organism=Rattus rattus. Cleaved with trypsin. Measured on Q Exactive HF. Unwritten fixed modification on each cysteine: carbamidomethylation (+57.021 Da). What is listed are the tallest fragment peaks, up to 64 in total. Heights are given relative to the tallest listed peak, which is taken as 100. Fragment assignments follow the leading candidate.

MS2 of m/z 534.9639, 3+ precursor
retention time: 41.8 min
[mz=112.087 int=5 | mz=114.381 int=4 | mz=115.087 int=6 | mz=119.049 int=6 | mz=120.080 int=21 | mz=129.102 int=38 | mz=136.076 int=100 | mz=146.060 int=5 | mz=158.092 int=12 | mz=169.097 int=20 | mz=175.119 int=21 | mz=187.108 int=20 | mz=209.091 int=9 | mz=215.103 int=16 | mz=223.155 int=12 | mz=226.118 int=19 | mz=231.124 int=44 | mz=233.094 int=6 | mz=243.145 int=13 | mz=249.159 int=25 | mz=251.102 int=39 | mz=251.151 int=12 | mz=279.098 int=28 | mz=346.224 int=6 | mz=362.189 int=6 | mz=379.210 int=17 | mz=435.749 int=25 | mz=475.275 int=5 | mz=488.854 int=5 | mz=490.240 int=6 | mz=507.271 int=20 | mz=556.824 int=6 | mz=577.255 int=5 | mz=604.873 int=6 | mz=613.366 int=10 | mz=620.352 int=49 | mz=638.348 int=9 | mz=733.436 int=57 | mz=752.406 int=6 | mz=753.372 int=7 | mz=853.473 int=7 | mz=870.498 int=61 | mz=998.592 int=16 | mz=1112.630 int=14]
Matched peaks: 175.119 y1 +R; 379.210 y3 +GF; 507.271 y4 +Q; 620.352 y5 +L; 733.436 y6 +L; 870.498 y7 +H; 435.749 y7^2; 998.592 y8 +K; 1112.630 y9 +N; 556.824 y9^2; 613.366 y10^2 +L; 752.406 y12^2 +DY; 215.103 b2 +VD; 158.092 y1-NH3; 490.240 y4-NH3; 853.473 y7-NH3; 187.108 a2; 223.155 internal HL-CO; 243.145 internal NK; 251.102 internal DY-CO; 251.151 internal HL; 279.098 internal DY; 112.087 imm(R-NH3); 120.080 imm(F); 136.076 imm(Y)
Hits:
  VDYLNKHLLQGFR (0.99)
Protein: Alpha-2-HS-glycoprotein (Ahsg, P24090)
Peptide ends: one end was not made by the enzyme